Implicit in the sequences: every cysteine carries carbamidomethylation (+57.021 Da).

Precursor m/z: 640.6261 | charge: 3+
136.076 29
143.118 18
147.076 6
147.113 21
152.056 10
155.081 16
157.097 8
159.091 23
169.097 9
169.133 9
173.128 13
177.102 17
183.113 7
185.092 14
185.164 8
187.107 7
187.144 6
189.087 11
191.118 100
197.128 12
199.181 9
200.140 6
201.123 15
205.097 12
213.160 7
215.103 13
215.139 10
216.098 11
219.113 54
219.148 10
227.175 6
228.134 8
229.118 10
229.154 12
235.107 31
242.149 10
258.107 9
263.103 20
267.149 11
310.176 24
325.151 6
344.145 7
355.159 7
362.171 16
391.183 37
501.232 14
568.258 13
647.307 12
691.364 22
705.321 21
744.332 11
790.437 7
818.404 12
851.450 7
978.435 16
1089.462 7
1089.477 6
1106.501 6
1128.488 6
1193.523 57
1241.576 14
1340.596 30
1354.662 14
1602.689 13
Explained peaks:
147.113 y1+
310.176 y2+
568.258 y4+
705.321 y5+
818.404 y6+
978.435 y7+
1106.501 y8+
1193.523 y9+
1340.596 y10+
744.332 y11++
1602.689 y12+
219.113 b2+
147.076 y2-NH3++
1089.462 y8-NH3+
191.118 a2+
187.107 internal VD-CO
215.103 internal VD
216.098 internal SQ
235.107 internal FS
263.103 internal DF
362.171 internal FVD
136.076 Y immonium
Sequences that fit:
* AFVDFFSQCLHEEYK (prob. 0.99)
Theoretical neutral mass: 1918.8560 Da; Mass error: +0.3 ppm; Explained intensity: 52%; Bond coverage: 12 of 14; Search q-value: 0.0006; From protein: Very-long-chain 3-oxoacyl-CoA reductase (Hsd17b12, O70503)

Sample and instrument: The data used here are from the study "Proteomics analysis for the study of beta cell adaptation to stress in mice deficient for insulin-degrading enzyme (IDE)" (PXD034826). Sample origin: Mus musculus. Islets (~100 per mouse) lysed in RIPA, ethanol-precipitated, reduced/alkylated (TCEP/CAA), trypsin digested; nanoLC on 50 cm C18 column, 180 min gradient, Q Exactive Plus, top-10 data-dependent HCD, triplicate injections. The peptides result from digestion with trypsin. Multiply charged fragments may be listed at their singly charged m/z, since the data were charge-deconvoluted.